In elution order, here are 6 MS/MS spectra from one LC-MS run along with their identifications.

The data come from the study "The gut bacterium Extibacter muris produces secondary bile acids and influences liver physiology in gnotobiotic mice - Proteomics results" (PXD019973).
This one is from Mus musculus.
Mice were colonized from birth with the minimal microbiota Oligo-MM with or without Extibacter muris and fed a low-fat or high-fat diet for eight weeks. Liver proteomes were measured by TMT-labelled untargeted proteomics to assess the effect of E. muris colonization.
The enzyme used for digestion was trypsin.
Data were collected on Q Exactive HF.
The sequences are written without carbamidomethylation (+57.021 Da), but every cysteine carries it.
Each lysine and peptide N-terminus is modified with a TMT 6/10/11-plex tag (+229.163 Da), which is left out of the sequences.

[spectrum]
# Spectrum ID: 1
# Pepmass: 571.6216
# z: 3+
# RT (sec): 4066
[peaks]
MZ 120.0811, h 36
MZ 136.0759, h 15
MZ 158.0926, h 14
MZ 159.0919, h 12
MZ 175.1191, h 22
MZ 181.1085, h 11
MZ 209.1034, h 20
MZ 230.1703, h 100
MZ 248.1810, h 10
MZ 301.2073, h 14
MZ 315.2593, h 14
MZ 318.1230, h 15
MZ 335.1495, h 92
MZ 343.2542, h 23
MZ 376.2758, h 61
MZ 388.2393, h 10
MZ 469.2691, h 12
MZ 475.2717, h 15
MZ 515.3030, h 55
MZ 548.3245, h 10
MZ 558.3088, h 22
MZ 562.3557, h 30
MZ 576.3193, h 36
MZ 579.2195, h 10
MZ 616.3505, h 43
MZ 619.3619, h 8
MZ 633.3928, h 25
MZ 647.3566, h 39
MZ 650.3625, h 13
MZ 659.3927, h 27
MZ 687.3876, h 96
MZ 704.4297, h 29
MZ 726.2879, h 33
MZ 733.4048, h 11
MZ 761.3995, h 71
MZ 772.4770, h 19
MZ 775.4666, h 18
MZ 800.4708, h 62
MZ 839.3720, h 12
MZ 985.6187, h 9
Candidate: ASSTANLIFEDCR
Estimated confidence: 99%
Ions assigned: 230.1703 -> whole tag; 335.1495 -> y2; 761.3995 -> b6; 647.3566 -> b5; 576.3193 -> b4; 120.0811 -> F immonium; 726.2879 -> y5; 175.1191 -> y1; 558.3088 -> b4-H2O; 318.1230 -> y2-NH3; 475.2717 -> b3; 301.2073 -> b1; 158.0926 -> y1-NH3; 839.3720 -> y6; 733.4048 -> a6; 388.2393 -> b2; 579.2195 -> y4; 548.3245 -> a4; 619.3619 -> a5
Likely interfering peptide: LGDTALHAAAWK [z=3] - 376.2758 -> y1; 515.3030 -> b3; 562.3557 -> y2; 616.3505 -> b4; 633.3928 -> y3; 687.3876 -> b5; 704.4297 -> y4; 775.4666 -> y5; 800.4708 -> b6

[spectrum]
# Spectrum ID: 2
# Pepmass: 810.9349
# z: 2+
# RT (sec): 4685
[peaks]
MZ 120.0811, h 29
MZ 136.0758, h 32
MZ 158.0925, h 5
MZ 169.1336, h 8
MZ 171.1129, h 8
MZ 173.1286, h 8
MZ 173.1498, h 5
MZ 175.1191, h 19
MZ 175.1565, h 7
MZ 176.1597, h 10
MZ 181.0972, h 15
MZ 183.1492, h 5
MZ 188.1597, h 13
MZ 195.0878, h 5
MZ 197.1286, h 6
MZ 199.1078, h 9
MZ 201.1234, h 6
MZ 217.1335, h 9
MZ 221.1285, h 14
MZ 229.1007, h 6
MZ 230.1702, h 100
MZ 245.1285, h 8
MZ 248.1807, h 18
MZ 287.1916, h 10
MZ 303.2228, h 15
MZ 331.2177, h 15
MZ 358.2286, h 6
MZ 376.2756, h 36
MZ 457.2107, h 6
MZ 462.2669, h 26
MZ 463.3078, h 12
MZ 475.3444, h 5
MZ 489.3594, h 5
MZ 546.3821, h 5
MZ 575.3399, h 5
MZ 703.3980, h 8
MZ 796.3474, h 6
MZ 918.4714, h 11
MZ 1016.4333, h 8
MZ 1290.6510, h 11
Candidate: TPFQPMLDSSIR
Estimated confidence: 90%
Ions assigned: 230.1702 -> whole tag; 120.0811 -> F immonium; 462.2669 -> y4; 175.1191 -> y1; 331.2177 -> b1; 303.2228 -> a1; 1290.6510 -> y11; 918.4714 -> y8; 703.3980 -> b4; 457.2107 -> internal PMLD; 575.3399 -> b3; 158.0925 -> y1-NH3

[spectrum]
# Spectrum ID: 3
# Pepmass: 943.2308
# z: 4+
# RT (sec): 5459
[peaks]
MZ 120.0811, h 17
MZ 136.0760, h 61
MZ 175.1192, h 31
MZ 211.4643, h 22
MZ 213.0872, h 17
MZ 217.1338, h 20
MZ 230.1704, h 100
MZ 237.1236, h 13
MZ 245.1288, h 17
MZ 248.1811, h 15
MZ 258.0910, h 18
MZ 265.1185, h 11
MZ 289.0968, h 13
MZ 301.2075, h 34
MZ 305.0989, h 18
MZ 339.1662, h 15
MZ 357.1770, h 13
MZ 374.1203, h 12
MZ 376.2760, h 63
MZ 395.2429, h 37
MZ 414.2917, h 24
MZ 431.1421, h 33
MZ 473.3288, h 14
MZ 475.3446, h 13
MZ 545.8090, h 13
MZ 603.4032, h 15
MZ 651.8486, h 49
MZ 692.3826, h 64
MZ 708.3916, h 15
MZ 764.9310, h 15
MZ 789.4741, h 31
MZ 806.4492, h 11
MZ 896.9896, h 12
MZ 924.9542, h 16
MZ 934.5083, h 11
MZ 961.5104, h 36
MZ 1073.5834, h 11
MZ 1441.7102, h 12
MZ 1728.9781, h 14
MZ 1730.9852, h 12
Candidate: AIYDIERPDLITYEPFYTSGYEDKQER
Estimated confidence: 99%
Ions assigned: 230.1704 -> whole tag; 692.3826 -> b4; 136.0760 -> Y immonium; 651.8486 -> b9^2+; 395.2429 -> y4^2+; 961.5104 -> b14^2+; 301.2075 -> b1; 175.1192 -> y1; 789.4741 -> y4; 414.2917 -> b2; 217.1338 -> internal PF-CO; 245.1288 -> internal PF; 120.0811 -> F immonium; 213.0872 -> internal PD; 924.9542 -> y13^2+; 708.3916 -> b10^2+; 764.9310 -> b11^2+; 237.1236 -> internal TY-CO; 545.8090 -> b7^2+; 1441.7102 -> y10; 896.9896 -> b13^2+; 265.1185 -> internal TY; 934.5083 -> b6; 1073.5834 -> b7-NH3; 806.4492 -> b12-H2O^2+

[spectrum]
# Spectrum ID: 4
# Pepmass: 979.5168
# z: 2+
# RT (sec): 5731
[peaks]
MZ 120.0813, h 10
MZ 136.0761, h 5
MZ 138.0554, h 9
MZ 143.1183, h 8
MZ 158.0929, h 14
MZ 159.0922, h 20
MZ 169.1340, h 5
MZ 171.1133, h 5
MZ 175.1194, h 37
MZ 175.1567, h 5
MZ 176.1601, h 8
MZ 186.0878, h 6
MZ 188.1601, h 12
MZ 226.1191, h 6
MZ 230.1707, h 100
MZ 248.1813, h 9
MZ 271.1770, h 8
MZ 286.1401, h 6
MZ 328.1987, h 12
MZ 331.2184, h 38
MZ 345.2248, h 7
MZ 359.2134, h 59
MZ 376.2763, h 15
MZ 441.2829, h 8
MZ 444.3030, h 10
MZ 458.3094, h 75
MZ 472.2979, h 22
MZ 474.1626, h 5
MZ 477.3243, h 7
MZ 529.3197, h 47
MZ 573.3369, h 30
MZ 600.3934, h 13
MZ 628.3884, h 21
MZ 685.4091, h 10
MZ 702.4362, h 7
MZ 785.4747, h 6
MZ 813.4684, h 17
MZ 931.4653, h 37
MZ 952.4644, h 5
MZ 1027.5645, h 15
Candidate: ELGVGQVDWGDDLGLR
Estimated confidence: 99%
Ions assigned: 230.1707 -> whole tag; 458.3094 -> y4; 359.2134 -> b1; 529.3197 -> b3; 331.2184 -> a1; 175.1194 -> y1; 931.4653 -> y8; 573.3369 -> y5; 472.2979 -> b2; 628.3884 -> b4; 159.0922 -> W immonium; 813.4684 -> b6; 1027.5645 -> b8; 158.0929 -> y1-NH3; 600.3934 -> a4; 328.1987 -> y3-NH3; 685.4091 -> b5; 444.3030 -> a2; 441.2829 -> y4-NH3; 143.1183 -> internal LG-CO; 271.1770 -> y2-NH3; 345.2248 -> y3; 186.0878 -> internal GQ; 286.1401 -> internal DLG; 785.4747 -> a6; 171.1133 -> internal LG; 474.1626 -> internal DWGD

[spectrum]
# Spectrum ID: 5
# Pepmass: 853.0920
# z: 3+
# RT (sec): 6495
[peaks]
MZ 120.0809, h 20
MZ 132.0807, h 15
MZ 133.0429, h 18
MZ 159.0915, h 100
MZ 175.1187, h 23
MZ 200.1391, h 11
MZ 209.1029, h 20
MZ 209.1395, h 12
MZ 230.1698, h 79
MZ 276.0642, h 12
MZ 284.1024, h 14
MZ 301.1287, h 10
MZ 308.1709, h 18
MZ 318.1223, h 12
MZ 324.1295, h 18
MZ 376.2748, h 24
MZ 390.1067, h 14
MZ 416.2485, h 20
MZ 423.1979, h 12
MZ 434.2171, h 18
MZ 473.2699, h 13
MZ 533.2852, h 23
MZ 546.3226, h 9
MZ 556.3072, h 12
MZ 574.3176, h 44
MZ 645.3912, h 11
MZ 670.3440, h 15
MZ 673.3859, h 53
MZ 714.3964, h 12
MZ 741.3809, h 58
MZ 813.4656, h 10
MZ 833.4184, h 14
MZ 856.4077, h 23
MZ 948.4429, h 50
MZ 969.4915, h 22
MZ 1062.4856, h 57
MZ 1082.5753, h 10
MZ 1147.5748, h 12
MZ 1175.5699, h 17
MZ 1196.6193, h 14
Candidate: WGTVCDNLWNLLDAHVVCR
Estimated confidence: 99%
Ions assigned: 159.0915 -> W immonium; 230.1698 -> whole tag; 741.3809 -> y6; 1062.4856 -> b7; 673.3859 -> b4; 948.4429 -> b6; 574.3176 -> b3; 533.2852 -> y4; 856.4077 -> y7; 175.1187 -> y1; 969.4915 -> y8; 209.1029 -> internal AH; 416.2485 -> b1; 434.2171 -> y3; 133.0429 -> C(cam) immonium; 324.1295 -> internal DAH; 308.1709 -> internal AHV; 1175.5699 -> b8; 670.3440 -> y5; 390.1067 -> internal CDN; 833.4184 -> b5; 1196.6193 -> y10; 473.2699 -> b2; 276.0642 -> internal CD; 318.1223 -> y2-NH3; 423.1979 -> internal DAHV; 556.3072 -> b3-H2O; 1147.5748 -> a8; 645.3912 -> a4; 1082.5753 -> y9; 301.1287 -> internal WN; 546.3226 -> a3

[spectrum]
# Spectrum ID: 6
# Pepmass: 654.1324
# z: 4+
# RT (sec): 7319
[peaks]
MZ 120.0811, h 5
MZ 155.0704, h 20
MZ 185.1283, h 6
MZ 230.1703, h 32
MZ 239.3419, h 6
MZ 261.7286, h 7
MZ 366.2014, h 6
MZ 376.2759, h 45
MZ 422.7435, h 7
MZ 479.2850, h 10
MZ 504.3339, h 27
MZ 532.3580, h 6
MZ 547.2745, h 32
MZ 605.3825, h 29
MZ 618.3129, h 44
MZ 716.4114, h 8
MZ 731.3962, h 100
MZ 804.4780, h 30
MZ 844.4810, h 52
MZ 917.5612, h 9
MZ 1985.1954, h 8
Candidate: MADAIILAIAGGQELLAQTQK
Estimated confidence: 90%
Ions assigned: 731.3962 -> b5; 844.4810 -> b6; 376.2759 -> y1; 618.3129 -> b4; 547.2745 -> b3; 230.1703 -> whole tag; 804.4780 -> y5; 605.3825 -> y3; 504.3339 -> y2; 917.5612 -> y6; 716.4114 -> y4-NH3; 185.1283 -> internal AI